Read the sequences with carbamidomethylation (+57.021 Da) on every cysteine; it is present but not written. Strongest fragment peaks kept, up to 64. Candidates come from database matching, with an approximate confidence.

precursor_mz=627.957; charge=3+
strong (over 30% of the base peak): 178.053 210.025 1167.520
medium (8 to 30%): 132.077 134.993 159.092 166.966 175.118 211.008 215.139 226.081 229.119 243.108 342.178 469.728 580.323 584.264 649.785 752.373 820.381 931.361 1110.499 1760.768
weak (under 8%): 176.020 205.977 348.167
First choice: NQVELMGGDWGDYKNR
Conf.: 0.99
Molecular formula: C80H120N24O27S
Calculated monoisotopic mass: 1880.8475 Da
Backbone bonds with an ion: 9 of 15
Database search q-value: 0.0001
Order not fixed by the main ion series: N1-Q2, E4-L5, G8-D9, G11-D12, Y13-N15
Assigned peaks:
  159.092 W immonium
  175.118 y1+
  226.081 b2-NH3+
  229.119 VE internal
  243.108 b2+
  342.178 b3+
  469.728 y7++
  580.323 y4+
  584.264 y10++
  649.785 y11++
  752.373 y6+
  820.381 y14++
  1110.499 y9+
  1167.520 y10+

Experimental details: Organisms in this study: Leishmania tarentolae and Trypanosoma cruzi cruzi. Peptides were generated by digestion with trypsin. Spectra from Q Exactive.